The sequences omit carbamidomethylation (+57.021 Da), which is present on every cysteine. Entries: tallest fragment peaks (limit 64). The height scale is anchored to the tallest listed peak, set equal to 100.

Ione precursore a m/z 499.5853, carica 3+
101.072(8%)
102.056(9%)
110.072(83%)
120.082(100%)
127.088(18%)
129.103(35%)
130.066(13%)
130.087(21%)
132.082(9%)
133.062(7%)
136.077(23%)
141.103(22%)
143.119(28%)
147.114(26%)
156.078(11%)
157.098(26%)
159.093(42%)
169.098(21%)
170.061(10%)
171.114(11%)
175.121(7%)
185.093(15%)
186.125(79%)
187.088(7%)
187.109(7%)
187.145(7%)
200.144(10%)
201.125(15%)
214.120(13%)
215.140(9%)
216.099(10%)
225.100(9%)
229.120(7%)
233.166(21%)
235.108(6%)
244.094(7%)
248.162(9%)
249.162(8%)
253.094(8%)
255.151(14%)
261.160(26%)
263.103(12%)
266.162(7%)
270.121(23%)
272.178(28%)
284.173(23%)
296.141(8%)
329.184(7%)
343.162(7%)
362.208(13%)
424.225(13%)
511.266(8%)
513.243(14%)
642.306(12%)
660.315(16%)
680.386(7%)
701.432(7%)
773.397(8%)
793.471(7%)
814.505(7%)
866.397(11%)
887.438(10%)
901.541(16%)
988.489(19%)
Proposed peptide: VGLFDVSHMLQHN (prob. 0.85); alternatively something unlisted (prob. 0.15)
Modifications: none; Formula: C66H101N19O19S; Calculated monoisotopic mass: 1495.7242 Da; Precursor error: +6.6 ppm; Explained intensity: 29%; Bond coverage: 6 of 12; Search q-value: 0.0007; Measured neutral mass: 1495.734 Da; Order taken from the database: V1-G2, L3-V6, S7-H8, L10-Q11
Explained peaks: 133.062 = y1, 270.121 = y2, 511.266 = y4, 642.306 = y5, 866.397 = y7, 157.098 = b2, 253.094 = y2-NH3, 129.103 = a2, 101.072 = immonium Q, 110.072 = immonium H, 120.082 = immonium F

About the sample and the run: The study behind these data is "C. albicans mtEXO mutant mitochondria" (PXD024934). In terms of species, the sample is from Candida albicans. Experimental condition: material: isolated mitochondria; extract: FASP trypsin digest. Protein digestion was performed with trypsin. Measured on LTQ Orbitrap Elite (HCD).